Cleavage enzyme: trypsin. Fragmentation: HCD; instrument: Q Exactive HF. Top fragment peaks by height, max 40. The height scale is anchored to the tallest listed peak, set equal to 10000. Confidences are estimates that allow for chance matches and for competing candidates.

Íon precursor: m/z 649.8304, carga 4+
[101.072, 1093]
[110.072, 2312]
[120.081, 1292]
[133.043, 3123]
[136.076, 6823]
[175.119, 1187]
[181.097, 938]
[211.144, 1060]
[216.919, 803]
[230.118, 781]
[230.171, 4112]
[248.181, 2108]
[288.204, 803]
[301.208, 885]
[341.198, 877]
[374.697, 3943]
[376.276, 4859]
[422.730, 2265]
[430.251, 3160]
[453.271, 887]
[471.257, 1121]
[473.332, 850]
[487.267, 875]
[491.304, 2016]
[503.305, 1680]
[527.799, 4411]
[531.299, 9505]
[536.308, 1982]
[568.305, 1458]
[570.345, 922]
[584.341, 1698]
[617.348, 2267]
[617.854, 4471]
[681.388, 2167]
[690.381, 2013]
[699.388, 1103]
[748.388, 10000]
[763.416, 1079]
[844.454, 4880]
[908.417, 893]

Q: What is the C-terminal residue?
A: Lysine, symbol K.

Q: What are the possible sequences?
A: {"[+229.1629]-NSHLYPLIETQYC[+57.0215]PC[+57.0215]DK[+229.1629]": "confident"}

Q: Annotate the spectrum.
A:
mz,ion
748.388,y4
136.076,Y immonium
844.454,b5
376.276,y1
527.799,b7²⁺
230.171,intact tag
374.697,y4²⁺
133.043,C(cam) immonium
110.072,H immonium
422.730,b5²⁺
681.388,b4
491.304,y2
690.381,b10-H2O²⁺
584.341,b8²⁺
568.305,b3
471.257,b6²⁺
699.388,b10²⁺
101.072,Q immonium
763.416,b11²⁺
211.144,internal PL
908.417,y5
453.271,internal PLIE
341.198,b4²⁺

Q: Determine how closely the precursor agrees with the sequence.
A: The expected m/z is 649.8290, making the error +2.2 ppm.

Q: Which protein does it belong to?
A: Thrombospondin type-1 domain-containing protein 7A (Thsd7a, F1MA97), residues 933 to 949.

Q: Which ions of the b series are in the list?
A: b3, b4, b5, b6, b7, b8, b10 and b11.

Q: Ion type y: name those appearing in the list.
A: y1, y2, y4 and y5.